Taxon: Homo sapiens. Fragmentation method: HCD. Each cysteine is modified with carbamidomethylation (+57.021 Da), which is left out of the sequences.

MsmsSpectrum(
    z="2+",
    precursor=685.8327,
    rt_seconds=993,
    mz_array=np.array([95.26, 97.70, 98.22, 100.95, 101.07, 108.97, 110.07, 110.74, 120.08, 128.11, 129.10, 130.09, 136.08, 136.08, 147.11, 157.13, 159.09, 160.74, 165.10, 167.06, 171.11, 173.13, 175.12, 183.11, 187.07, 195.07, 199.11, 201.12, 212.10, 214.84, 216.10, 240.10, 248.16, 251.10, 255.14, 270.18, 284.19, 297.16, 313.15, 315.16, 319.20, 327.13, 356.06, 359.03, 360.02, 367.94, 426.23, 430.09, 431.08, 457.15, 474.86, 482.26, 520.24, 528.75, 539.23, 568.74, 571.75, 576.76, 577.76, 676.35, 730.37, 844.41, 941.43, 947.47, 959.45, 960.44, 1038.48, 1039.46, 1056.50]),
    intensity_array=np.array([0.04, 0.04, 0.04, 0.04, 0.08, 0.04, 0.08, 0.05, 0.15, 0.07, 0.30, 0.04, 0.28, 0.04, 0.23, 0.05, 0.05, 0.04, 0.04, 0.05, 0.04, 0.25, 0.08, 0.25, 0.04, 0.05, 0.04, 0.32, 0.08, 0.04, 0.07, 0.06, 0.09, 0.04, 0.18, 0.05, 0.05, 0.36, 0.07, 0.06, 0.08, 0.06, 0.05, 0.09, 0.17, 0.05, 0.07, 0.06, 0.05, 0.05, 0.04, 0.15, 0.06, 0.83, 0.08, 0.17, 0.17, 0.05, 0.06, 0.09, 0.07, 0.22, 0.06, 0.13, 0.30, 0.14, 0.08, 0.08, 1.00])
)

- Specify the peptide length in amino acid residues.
  12 residues.

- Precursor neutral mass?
  First m/z − 1.00728, then × 2: 1369.651 Da.

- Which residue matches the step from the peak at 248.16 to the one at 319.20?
  The spacing comes out at 71.04. That corresponds to alanine (A), residue mass 71.04.

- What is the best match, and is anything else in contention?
  VTNPN(+0.98)NTFYATK
Assignment confidence: highly likely, 90%
Close rivals: VTNPNN(+0.98)TFYATK (less likely, 5%)
The site of the modification is ambiguous.

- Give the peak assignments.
  120.08 is immonium F, 129.10 is y1-H2O, 130.09 is y1-NH3, 136.08 is immonium Y, 147.11 is y1, 173.13 is a2, 183.11 is b2-H2O, 201.12 is b2, 212.10 is internal-NP, 216.10 is internal-TN, 248.16 is y2, 297.16 is b3-H2O, 313.15 is internal-TNP, 315.16 is b3, 319.20 is y3, 327.13 is internal-NPN(+0.98), 482.26 is y4, 520.24 is y9-NH3 2+, 528.75 is y9 2+, 576.76 is y10-H2O 2+, 730.37 is y6, 844.41 is y7, 941.43 is y8-H2O, 959.45 is y8, 1038.48 is y9-H2O, 1039.46 is y9-NH3, 1056.50 is y9

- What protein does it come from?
  Stress-70 protein, mitochondrial (HSPA9, P38646), residues 110 to 121.

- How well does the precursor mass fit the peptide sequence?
  The calculated m/z equals 685.8330; accordingly, the error equals -0.4 ppm.

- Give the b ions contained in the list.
  b2 and b3.

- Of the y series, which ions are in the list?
  y1, y2, y3, y4, y6, y7, y8 and y9.